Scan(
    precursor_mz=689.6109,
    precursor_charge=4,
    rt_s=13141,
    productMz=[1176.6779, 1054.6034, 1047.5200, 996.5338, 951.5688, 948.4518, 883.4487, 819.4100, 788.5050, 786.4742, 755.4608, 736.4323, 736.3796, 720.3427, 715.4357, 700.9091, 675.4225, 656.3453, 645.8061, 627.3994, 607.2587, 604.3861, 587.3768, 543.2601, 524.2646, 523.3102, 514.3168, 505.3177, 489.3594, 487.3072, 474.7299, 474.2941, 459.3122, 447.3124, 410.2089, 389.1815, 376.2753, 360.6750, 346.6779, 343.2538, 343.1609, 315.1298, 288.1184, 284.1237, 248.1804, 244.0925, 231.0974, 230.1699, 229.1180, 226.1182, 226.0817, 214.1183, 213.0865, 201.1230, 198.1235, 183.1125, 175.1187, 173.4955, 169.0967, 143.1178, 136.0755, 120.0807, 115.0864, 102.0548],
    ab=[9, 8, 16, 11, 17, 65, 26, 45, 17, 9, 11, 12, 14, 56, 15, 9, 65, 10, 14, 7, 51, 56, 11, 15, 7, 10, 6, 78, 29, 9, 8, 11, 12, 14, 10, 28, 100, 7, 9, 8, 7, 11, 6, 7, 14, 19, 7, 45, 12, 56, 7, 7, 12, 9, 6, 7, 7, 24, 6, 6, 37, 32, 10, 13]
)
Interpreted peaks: y(1)+ +K[+229.1629] = 376.28 | y(2)+ +E = 505.32 | y(3)+ +V = 604.39 | y(4)+ +A = 675.42 | y(5)+ +L = 788.51 | y(6)+ +Y = 951.57 | y(8)+ +PQ = 1176.68 | b(3)+ +[+229.1629]-DM[+15.9949]D = 607.26 | b(4)+ +L = 720.34 | b(5)+ +V = 819.41 | b(6)+ +E = 948.45 | b(7)+ +V = 1047.52 | y(2)-H2O+ = 487.31 | b(3)-CH4SO+ = 543.26 | b(4)-CH4SO+ = 656.35 | int(AP) = 169.10 | int(PQ-CO) = 198.12 | int(DL-CO) = 201.12 | int(VN) = 214.12 | int(NE-H2O) = 226.08 | int(PQ) = 226.12 | int(DL) = 229.12 | int(NE) = 244.09 | int(NEA) = 315.13 | int(EVN) = 343.16 | int(PQY) = 389.18 | imm. E = 102.05 | imm. F = 120.08 | imm. Y = 136.08 | intact tag = 230.17
Peptide: [+229.1629]-DM[+15.9949]DLVEVNEAFAPQYLAVEK[+229.1629]
How sure: secure
Mods: a TMT 6/10/11-plex tag on the N-terminus, oxidation on M2 and a TMT 6/10/11-plex tag on K20 | Molecular formula: C118[13C]8H197N25[15N]2O39S | Calculated mass: 2754.4192 Da | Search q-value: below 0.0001 | Species: Sus scrofa | Order not fixed by the main ion series: D1-D3, N8-A12, P13-Q14

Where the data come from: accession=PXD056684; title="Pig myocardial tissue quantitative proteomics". The specimen is from Sus scrofa domesticus. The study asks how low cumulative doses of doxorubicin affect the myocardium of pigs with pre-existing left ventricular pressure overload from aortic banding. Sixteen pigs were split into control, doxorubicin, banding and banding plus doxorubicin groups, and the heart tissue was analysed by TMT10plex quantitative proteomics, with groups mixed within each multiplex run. Sample conditions: strain: Large White; material: myocardial tissue. The peptides come from proteins digested with trypsin. Run on Orbitrap Fusion, fragmented with HCD.